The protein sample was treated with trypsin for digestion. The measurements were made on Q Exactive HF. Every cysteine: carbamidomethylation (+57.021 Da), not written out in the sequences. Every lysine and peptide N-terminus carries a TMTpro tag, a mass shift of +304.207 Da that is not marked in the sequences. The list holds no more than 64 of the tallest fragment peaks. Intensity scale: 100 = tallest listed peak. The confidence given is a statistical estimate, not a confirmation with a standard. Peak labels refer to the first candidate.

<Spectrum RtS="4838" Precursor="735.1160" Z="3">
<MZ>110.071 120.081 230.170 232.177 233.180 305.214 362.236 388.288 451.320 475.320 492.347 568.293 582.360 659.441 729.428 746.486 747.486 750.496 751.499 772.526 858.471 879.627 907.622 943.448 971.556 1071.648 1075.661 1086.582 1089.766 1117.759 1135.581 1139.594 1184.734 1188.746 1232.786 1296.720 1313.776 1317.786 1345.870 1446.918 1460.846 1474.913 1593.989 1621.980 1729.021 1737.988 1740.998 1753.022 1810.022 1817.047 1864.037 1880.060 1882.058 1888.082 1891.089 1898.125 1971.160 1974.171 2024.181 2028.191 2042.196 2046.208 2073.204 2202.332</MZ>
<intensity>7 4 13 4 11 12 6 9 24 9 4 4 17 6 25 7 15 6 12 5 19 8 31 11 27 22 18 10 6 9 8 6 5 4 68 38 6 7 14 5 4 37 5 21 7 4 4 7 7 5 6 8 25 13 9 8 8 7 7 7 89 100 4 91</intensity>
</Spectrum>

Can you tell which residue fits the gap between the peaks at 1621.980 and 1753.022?
Subtraction gives 131.042, which matches the residue mass of methionine (M) (131.040).

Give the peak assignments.
imm F (120.081); tag ion (305.214); b1 (362.236); y1 (451.320); b2 (475.320); int PLDIE (568.293); y2 (582.360); y3 (729.428); y4 (858.471); a3 (879.627); b3 (907.622); y5 (971.556); y6 (1086.582); a5 (1089.766); b5 (1117.759); b6 (1232.786); y8 (1296.720); b7 (1345.870); a8 (1446.918); b8 (1474.913); a9 (1593.989); b9 (1621.980); y9 (1729.021); b10 (1753.022)

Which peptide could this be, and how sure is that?
GLKPLDIEFMK 0.99

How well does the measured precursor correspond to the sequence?
That is an error of -0.3 ppm, since the calculated m/z is 735.1162.